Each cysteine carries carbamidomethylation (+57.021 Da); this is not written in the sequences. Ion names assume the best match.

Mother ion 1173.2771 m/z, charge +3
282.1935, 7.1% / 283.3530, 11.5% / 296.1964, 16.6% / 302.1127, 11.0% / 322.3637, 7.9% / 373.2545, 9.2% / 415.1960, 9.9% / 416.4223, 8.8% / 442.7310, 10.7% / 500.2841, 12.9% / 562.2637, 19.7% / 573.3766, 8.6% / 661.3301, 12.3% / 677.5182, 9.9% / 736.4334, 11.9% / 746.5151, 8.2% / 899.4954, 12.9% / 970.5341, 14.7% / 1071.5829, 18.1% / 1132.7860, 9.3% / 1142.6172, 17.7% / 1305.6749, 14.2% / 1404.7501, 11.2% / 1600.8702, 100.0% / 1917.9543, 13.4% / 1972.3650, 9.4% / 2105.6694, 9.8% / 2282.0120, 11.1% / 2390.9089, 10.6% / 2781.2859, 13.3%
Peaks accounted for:
y(3) +VVR	373.2545
y(6) +YSL	736.4334
y(7) +Y	899.4954
y(8) +A	970.5341
y(9) +T	1071.5829
y(10) +A	1142.6172
y(11) +Y	1305.6749
y(12) +V	1404.7501
y(14) +PV	1600.8702
b(4)	562.2637
b(5) +V	661.3301
int(VPV)	296.1964
int(WD)	302.1127
int(LWD)	415.1960
Peptide matches:
1) FLWDVPSSWTLEQAASVPVVYATAYYSLVVR (prob. 90%)
Mass error: +3.6 ppm
Matched intensity: 63%
Bond coverage: 11 of 30
Precursor neutral mass: 3516.809 Da
Residues the ladder does not order: F1-D4, P6-V17, P18-V19, Y26-L28, V29-R31

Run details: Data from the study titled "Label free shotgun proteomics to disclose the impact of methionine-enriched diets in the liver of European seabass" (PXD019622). The sample under study is from Dicentrarchus labrax. The sample: material: liver; time: 85 days of feeding. Proteins were proteolysed with trypsin. Acquired on Q Exactive.